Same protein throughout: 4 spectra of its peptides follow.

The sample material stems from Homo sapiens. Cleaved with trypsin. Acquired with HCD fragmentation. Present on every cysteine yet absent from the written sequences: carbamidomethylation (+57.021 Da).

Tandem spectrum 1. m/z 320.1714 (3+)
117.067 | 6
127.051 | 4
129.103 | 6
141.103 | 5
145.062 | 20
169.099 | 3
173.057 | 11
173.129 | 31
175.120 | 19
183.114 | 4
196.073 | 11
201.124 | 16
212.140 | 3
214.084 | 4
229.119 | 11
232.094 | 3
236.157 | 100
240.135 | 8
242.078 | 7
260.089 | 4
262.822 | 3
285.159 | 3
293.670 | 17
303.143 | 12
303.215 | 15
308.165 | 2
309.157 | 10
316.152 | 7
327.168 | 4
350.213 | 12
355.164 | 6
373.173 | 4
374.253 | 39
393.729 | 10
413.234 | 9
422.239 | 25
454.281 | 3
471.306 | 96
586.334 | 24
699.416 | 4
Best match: N(deam)GSLDPAKR
P(correct): 99%
Other contenders: none close
Annotation:
y4^2: 236.157
y4: 471.306
y3: 374.253
internal SL-CO: 173.129
y8^2: 422.239
y5: 586.334
a2: 145.062
y1: 175.120
y5^2: 293.670
internal SL: 201.124
y2: 303.215
y6^2: 350.213
b2: 173.057
internal LD: 229.119
y7^2: 393.729
y8-H2O^2: 413.234
b3-H2O: 242.078
internal SLD: 316.152
b4-H2O: 355.164
internal PA-CO: 141.103
b4: 373.173
b3: 260.089
y6: 699.416
internal SL-H2O: 183.114
y5-NH3^2: 285.159
y4-NH3: 454.281
internal PA: 169.099
y7^3: 262.822
a3: 232.094

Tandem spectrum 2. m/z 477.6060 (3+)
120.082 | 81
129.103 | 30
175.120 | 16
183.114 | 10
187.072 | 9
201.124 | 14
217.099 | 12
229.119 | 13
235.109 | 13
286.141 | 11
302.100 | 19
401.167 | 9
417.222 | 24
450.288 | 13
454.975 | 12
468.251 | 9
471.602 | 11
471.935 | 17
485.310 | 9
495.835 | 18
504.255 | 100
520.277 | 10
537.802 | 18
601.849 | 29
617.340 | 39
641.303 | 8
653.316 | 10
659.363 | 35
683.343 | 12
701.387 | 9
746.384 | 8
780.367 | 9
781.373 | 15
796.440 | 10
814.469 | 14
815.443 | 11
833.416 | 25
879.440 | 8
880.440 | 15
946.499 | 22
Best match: LDKKLSELSNQR
P(correct): 99%
Other contenders: none close
Annotation:
y4: 504.255
y5: 617.340
y11^2: 659.363
y10^2: 601.849
y7: 833.416
y3: 417.222
y8: 946.499
y9^2: 537.802
prec-NH3^3: 471.935
y1: 175.120
b7: 814.469
a2: 201.124
b2: 229.119
prec-H2O^3: 471.602
b4: 485.310
y6: 746.384

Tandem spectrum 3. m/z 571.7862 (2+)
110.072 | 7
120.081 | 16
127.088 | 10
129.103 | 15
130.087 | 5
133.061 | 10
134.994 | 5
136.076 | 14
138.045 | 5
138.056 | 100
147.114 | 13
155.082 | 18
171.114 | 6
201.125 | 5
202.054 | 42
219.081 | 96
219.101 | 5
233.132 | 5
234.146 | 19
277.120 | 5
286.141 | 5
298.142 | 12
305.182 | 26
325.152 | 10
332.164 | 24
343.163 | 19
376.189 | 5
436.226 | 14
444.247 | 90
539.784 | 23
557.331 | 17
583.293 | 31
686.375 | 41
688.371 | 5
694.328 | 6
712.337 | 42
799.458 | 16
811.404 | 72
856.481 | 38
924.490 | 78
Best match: AM(ox)IVEFMASK
P(correct): 99%
Other contenders: none close
Annotation:
b2: 219.081
y8: 924.490
y7: 811.404
y6: 712.337
y5: 583.293
y3: 305.182
b3: 332.164
prec-CH4SO^2: 539.784
y2: 234.146
b2-CH4SO: 155.082
F immonium: 120.081
y1-H2O: 129.103
y4: 436.226
y1: 147.114
y6-H2O: 694.328
internal VEF: 376.189
y1-NH3: 130.087
internal EF: 277.120

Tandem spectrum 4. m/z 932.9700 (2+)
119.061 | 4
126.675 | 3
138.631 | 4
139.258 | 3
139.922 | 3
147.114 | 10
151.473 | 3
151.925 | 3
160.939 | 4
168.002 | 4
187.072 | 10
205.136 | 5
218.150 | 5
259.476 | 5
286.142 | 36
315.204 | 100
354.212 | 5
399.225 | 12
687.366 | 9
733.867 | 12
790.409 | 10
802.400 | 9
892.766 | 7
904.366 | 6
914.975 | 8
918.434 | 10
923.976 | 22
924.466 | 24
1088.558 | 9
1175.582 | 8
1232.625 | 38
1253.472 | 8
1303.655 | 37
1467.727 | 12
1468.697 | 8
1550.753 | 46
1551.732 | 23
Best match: EGVLYAGSGTKN(deam)GSLDPAK
P(correct): 99%
Other contenders: none close
Annotation:
y3: 315.204
b16: 1550.753
y13: 1232.625
y14: 1303.655
b3: 286.142
prec-NH3^2: 924.466
prec-H2O^2: 923.976
y15^2: 733.867
b4: 399.225
y16^2: 790.409
y1: 147.114
b2: 187.072
y7: 687.366
y11: 1088.558
y8: 802.400
y12: 1175.582
y2: 218.150

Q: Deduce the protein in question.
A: DNA-binding protein SMUBP-2 (IGHMBP2, P38935).

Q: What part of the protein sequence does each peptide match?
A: AMIVEFMASK (731-740), EGVLYAGSGTKNGSLDPAK (947-965), NGSLDPAKR (958-966), LDKKLSELSNQR (973-984).

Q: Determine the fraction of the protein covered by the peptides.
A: The sequence coverage is 42 of 993 residues, equal to 4%.